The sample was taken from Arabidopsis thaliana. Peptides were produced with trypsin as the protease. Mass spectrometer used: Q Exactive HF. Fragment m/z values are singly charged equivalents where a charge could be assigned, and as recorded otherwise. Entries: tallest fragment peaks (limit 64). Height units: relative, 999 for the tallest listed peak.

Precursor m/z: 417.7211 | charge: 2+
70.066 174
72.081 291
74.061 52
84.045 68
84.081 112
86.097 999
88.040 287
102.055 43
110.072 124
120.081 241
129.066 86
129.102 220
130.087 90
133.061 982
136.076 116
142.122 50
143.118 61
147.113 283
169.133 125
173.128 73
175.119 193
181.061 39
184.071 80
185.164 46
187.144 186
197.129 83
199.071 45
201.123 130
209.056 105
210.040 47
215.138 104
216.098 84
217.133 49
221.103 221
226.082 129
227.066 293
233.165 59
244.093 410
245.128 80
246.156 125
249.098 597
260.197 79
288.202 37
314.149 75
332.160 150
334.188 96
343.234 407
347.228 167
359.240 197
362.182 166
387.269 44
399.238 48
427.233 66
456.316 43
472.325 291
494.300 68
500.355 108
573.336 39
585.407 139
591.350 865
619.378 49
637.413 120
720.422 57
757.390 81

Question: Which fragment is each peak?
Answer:
y1 +K: 147.113
y2 +I: 260.197
y3 +S: 347.228
y4 +F: 494.300
y5 +P: 591.350
b2 +DQ: 244.093
y1-18: 129.102
y1-17: 130.087
y5-18: 573.336
b2-18: 226.082
b2-17: 227.066
a1: 88.040
a2: 216.098
internal PFS-18: 314.149
internal PFS: 332.160
imm. P: 70.066
imm. Q-17: 84.045
imm. K-17: 84.081
imm. L/I: 86.097
imm. F: 120.081

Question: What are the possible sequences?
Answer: DQPFSIK (high)

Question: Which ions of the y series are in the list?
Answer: y1, y2, y3, y4 and y5.